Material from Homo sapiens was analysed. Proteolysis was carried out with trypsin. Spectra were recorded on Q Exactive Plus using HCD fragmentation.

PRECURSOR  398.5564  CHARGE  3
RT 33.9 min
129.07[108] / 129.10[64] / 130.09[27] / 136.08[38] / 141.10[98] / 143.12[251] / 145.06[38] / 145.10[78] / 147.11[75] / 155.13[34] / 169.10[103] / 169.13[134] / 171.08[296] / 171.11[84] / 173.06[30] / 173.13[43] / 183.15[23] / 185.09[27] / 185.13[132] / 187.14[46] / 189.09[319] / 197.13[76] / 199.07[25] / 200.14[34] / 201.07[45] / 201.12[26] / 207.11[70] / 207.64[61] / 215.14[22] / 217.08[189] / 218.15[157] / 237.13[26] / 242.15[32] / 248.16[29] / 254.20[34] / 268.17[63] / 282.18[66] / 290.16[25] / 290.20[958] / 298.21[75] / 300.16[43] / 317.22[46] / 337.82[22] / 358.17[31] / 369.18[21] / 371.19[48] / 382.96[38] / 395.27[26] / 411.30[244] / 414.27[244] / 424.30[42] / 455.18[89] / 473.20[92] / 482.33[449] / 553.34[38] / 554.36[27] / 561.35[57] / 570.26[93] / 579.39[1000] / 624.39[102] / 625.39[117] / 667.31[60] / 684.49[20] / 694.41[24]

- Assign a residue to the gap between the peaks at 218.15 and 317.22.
  A residue mass of 99.07, that of valine (V), matches the observed gap of 99.07.

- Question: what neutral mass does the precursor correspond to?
  1192.647 Da, which is the difference m/z − 1.00728 multiplied by 3.

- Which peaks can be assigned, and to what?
  129.10 y1-H2O, 130.09 y1-NH3, 147.11 y1, 171.08 b2-NH3(2+), 200.14 y2-H2O, 201.12 y2-NH3, 207.64 y4(2+), 218.15 y2, 317.22 y3, 358.17 b2, 414.27 y4, 455.18 b3-H2O, 473.20 b3, 570.26 b4, 667.31 b5

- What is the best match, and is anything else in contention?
  - DK[GG]DPPIPVAK 99%

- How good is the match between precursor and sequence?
  Theoretical m/z = 398.5557, thus error = +1.8 ppm.